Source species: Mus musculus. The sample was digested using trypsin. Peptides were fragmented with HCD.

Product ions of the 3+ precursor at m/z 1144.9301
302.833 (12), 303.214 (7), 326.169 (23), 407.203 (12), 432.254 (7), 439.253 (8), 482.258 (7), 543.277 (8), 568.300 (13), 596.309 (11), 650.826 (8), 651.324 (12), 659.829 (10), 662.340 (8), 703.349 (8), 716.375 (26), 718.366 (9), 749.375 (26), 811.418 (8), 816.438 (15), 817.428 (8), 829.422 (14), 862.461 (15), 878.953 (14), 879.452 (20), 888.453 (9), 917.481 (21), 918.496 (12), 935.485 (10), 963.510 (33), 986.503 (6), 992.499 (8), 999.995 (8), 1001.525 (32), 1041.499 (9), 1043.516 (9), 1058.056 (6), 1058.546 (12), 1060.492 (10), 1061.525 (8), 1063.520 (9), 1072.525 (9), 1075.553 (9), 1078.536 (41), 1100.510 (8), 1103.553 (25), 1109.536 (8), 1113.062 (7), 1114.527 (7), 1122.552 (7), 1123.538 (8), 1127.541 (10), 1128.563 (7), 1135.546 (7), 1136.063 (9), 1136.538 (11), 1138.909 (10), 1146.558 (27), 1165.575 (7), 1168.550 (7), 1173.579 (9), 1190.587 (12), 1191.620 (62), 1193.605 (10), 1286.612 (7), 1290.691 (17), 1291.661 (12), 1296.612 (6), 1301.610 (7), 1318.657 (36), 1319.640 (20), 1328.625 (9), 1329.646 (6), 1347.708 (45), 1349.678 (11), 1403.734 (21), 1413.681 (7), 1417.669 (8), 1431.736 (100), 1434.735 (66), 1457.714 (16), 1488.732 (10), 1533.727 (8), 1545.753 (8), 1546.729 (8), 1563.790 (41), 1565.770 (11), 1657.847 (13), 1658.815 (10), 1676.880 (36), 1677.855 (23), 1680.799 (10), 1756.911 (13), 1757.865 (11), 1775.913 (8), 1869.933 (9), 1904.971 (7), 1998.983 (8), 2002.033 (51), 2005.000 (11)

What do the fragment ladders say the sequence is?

Charge 3+ and m/z 1144.9301 put the neutral mass of the precursor at 3431.768 Da.

y series, read from the C-terminus, starting from water plus a proton (19.018):
y2 303.214: +284.196 = a gap, perhaps K + R
y3 432.254: +129.040 = E
y5 662.340: +230.086 = a gap, perhaps E + T
y6 749.375: +87.035 = S
y7 862.461: +113.086 = L/I
y8 963.510: +101.049 = T
y9 1078.536: +115.026 = D
y10 1191.620: +113.084 = L/I
y11 1290.691: +99.071 = V
y12 1347.708: +57.017 = G
y13 1434.735: +87.027 = S
y14 1563.790: +129.055 = E
y15 1676.880: +113.090 = L/I
y? 2002.033: +325.153 = a gap of unknown composition
Remainder from the last y ion to MH+: 1430.74 = a gap of unknown composition

Take a proton (1.007) as the start and read the b series from the N-terminus:
b? 407.203: +406.196 = a gap of unknown composition
b? 703.349: +296.146 = a gap of unknown composition
b? 816.438: +113.089 = L/I
b? 917.481: +101.043 = T
b? 1103.553: +186.072 = W
b? 1190.587: +87.034 = S
b? 1318.657: +128.070 = Q
b? 1431.736: +113.079 = L/I
b? 1657.847: +226.111 = a gap, perhaps E + P
b? 1756.911: +99.064 = V

Together the steps give <gap 406.196><gap 296.146>LTWSQL<gap 226.111>VLESGVLDTLS<gap 230.086>E<gap 284.196>, with each open stretch written as its mass. Mass does not tell L from I, so L stands for either.

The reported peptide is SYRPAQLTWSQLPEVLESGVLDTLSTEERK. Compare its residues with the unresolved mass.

406.196: SYR, 406.196 by calculation
296.146: PAQ, 296.148 by calculation
226.111: PE, 226.095 by calculation
230.086: TE, 230.090 by calculation
284.196: RK, 284.196 by calculation
The whole peptide comes to 3431.757 Da, against 3431.768 measured.

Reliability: confident
Peaks accounted for: 303.21 y2, 326.17 int. PEV, 407.20 b3, 432.25 y3, 439.25 int. LPEV, 482.26 y8^2+, 543.28 b9-H2O^2+, 568.30 int. PEVLE, 596.31 y10^2+, 650.83 b11-H2O^2+, 651.32 b11-NH3^2+, 659.83 b11^2+, 662.34 y5, 703.35 b6, 716.38 b12^2+, 749.38 y6, 816.44 b7, 829.42 b14^2+, 862.46 y7, 878.95 b15^2+, 879.45 y16-H2O^2+, 917.48 b8, 935.49 b16^2+, 963.51 y8, 992.50 y18-H2O^2+, 1001.53 y18^2+, 1043.52 b18^2+, 1058.06 y19^2+, 1061.53 y9-NH3, 1063.52 b19-NH3^2+, 1078.54 y9, 1103.55 b9, 1113.06 b20-NH3^2+, 1138.91 p-H2O^3+, 1173.58 b10-NH3, 1190.59 b10, 1191.62 y10, 1290.69 y11, 1301.61 b11-NH3, 1318.66 b11, 1347.71 y12, 1403.73 a12, 1431.74 b12, 1434.74 y13, 1545.75 y14-H2O, 1546.73 y14-NH3, 1563.79 y14, 1565.77 b28^2+, 1657.85 b14, 1676.88 y15, 1756.91 b15, 1775.91 y16, 1904.97 y17, 2002.03 y18